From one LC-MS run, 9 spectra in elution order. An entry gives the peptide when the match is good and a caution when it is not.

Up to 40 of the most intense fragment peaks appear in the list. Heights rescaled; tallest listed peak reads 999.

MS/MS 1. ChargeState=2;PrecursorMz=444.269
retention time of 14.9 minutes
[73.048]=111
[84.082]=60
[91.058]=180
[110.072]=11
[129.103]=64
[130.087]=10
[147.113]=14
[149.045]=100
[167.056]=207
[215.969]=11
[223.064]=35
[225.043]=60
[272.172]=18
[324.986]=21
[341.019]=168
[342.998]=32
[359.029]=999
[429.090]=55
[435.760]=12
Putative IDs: {"KQEINKK": "low"}
Fragment ions:
ion	m/z
imm K-NH3	84.082
y_1-H2O	129.103
y_1-NH3	130.087
y_1	147.113
precursor-NH3^2+	435.760

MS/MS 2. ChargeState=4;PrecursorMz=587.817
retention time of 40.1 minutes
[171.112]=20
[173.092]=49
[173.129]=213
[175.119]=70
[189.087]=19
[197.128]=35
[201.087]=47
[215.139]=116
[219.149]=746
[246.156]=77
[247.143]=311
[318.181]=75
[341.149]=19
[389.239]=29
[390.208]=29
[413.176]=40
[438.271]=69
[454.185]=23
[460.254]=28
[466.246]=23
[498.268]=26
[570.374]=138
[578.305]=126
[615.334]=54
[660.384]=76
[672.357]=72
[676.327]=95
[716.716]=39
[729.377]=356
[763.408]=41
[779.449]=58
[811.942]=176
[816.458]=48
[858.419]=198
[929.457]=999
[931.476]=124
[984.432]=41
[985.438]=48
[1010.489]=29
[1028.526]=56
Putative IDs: {"SLSTSHLPGLTTHNNKPFIQR": "fairly high"}
Fragment ions:
ion	m/z
a_2	173.129
y_1	175.119
y_5	660.384
y_19^3+	716.716
y_13^2+	763.408
y_14^2+	811.942
Likely co-fragmented peptide: FVAEGGPELEK (2+), giving b_2 247.143, b_3 318.181, y_3 389.239, y_5 615.334, y_6 672.357, y_7 729.377, y_8 858.419, y_9 929.457, y_10 1028.526

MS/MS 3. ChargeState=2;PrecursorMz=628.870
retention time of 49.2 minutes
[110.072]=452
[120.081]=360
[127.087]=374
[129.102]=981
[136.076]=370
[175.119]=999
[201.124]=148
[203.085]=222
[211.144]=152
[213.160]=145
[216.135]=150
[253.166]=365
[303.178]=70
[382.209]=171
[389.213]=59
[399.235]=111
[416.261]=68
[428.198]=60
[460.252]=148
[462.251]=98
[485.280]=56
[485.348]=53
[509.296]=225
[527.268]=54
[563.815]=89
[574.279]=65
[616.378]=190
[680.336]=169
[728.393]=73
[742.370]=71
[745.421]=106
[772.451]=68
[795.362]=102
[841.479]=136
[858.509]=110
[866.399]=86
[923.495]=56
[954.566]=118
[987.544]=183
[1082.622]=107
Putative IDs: {"LRELESILQR": "high"}
Fragment ions:
ion	m/z
y_1	175.119
b_2-NH3	253.166
y_2	303.178
b_3-NH3	382.209
b_3	399.235
y_3	416.261
y_9-NH3^2+	563.815
y_5	616.378
b_6	728.393
y_6	745.421
b_7	841.479
y_7	858.509
b_8	954.566
y_8	987.544
b_9	1082.622

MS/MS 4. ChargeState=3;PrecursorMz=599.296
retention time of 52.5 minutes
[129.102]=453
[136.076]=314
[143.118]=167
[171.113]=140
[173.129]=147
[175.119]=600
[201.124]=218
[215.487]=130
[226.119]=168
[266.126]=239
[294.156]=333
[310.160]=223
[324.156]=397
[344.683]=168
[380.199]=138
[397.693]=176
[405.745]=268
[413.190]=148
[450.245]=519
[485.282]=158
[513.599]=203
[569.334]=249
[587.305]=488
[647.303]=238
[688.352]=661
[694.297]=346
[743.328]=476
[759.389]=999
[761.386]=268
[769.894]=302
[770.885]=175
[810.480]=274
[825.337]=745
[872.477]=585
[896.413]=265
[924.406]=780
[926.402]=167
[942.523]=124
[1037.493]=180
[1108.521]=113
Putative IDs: {"QMRDYMVLATHFQR": "high"}
Fragment ions:
ion	m/z
imm Y	136.076
y_1	175.119
y_4^2+	294.156
y_5^2+	344.683
y_6^2+	380.199
internal-HFQ	413.190
y_3	450.245
y_4	587.305
y_5	688.352
b_5	694.297
y_6	759.389
b_6	825.337
y_7	872.477
a_7	896.413
b_7	924.406
b_8	1037.493
b_9	1108.521

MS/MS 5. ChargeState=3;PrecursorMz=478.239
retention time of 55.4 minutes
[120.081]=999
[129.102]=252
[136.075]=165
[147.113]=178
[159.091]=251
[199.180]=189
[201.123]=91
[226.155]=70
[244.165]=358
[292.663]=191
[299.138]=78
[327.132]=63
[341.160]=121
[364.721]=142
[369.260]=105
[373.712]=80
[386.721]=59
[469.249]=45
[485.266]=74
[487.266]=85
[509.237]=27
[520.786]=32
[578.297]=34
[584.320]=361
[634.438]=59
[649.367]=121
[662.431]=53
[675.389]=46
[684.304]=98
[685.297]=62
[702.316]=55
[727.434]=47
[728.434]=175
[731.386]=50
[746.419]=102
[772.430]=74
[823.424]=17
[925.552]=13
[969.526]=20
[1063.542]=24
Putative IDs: {"KWDNGTFPGWPK": "fairly high"}
Fragment ions:
ion	m/z
imm F	120.081
y_1-H2O	129.102
y_1	147.113
imm W	159.091
y_2-H2O	226.155
y_2	244.165
y_5^2+	292.663
internal-PGW	341.160
y_4	487.266
y_5	584.320
b_6-H2O	684.304
b_6-NH3	685.297
b_6	702.316
y_6	731.386

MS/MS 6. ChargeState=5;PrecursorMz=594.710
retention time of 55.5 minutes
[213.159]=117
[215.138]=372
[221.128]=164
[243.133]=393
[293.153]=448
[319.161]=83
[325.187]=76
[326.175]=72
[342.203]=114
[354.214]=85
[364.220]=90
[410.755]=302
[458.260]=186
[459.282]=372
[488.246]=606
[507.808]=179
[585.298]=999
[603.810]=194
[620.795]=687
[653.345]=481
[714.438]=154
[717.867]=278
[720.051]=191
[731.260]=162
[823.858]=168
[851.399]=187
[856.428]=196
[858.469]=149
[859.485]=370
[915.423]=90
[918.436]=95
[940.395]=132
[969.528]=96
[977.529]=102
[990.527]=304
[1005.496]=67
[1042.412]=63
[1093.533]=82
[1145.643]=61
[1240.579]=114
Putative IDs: {"LEDHEYKPLDPKDIRLPPPMPPSER": "fairly high"}
Fragment ions:
ion	m/z
a_2	215.138
b_2	243.133
y_5^2+	293.153
y_4	488.246
y_5	585.298
b_10^2+	620.795
b_7	915.423
b_10	1240.579

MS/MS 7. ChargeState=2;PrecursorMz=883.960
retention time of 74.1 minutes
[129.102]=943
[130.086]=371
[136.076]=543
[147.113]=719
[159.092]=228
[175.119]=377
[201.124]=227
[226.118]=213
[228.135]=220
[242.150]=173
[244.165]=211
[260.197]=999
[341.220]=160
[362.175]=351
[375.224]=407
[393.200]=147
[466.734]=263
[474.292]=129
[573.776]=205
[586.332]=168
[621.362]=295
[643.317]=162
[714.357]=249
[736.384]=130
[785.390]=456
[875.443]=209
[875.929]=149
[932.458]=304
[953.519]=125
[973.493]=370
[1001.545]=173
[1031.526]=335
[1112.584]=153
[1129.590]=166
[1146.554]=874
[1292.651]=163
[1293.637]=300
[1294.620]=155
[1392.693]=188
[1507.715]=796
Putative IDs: {"RGSEGGVAAFVDFVDIK": "high"}
Fragment ions:
ion	m/z
y_1-H2O	129.102
y_1-NH3	130.086
y_1	147.113
internal-GVA	228.135
internal-VAA	242.150
y_2	260.197
y_3	375.224
b_9^2+	393.200
b_10^2+	466.734
y_4	474.292
b_12^2+	573.776
y_5	621.362
b_7	643.317
b_8	714.357
y_6	736.384
b_9	785.390
precursor-NH3^2+	875.443
b_10	932.458
b_11	1031.526
b_12	1146.554
b_14	1392.693
b_15	1507.715

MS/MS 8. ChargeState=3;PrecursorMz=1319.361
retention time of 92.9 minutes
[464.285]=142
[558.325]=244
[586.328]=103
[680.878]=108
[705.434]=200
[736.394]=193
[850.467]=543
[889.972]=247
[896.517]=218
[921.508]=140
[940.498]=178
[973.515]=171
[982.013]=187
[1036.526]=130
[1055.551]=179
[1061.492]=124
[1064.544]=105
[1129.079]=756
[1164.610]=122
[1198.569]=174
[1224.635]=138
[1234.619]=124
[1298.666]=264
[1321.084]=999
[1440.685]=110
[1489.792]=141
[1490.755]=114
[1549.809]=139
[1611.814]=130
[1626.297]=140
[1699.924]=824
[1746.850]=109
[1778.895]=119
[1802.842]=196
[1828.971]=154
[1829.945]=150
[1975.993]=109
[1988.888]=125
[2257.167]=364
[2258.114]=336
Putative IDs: {"GLDISHISQRLESLSAATTFEPLEPVKDTDIQGFLK": "fairly high"}
Fragment ions:
ion	m/z
y_4	464.285
y_12^2+	680.878
y_6	705.434
b_7	736.394
y_15^2+	850.467
b_17^2+	889.972
y_8	921.508
b_18^2+	940.498
b_19-H2O^2+	982.013
y_9	1036.526
b_20-H2O^2+	1055.551
b_20^2+	1064.544
b_21^2+	1129.079
y_10	1164.610
b_24^2+	1298.666
y_13	1489.792
b_14	1549.809
b_30^2+	1626.297
y_15	1699.924
y_16	1828.971
b_21	2257.167

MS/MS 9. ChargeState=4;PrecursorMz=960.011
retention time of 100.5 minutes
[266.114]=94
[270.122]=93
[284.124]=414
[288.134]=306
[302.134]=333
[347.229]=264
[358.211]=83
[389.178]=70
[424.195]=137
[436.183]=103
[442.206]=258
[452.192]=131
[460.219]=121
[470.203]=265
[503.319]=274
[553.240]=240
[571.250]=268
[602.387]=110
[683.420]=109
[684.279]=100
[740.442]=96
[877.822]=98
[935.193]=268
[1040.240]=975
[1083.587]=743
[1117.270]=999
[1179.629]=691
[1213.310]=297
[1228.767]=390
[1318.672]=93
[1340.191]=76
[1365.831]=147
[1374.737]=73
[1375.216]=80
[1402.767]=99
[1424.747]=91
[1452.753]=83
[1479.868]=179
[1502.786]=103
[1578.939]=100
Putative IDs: {"EATWTMSNITAGRQDQIQQVVNHGLVPFLVGVLSK": "fairly high"}
Fragment ions:
ion	m/z
internal-TW-H2O	270.122
b_3-H2O	284.124
internal-TW	288.134
b_3	302.134
y_3	347.229
internal-PFL	358.211
internal-ATWT	460.219
b_4-H2O	470.203
y_5	503.319
b_5-H2O	571.250
y_6	602.387
y_13^2+	683.420
y_14^2+	740.442
y_24^3+	877.822
y_26^3+	935.193
y_30^3+	1083.587
y_31^3+	1117.270
y_12	1228.767
y_13	1365.831
y_14	1479.868
y_15	1578.939

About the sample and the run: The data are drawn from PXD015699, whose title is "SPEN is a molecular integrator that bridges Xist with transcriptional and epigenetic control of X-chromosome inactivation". This one is from Mus musculus. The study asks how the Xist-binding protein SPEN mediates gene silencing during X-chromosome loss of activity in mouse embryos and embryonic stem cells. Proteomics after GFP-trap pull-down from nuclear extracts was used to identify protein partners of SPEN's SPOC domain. The sample: material: nuclear extract; extract: GFP-trap immunoprecipitate. Digestion: trypsin. Instrument used: Q Exactive HF-X. Fragmentation used: HCD.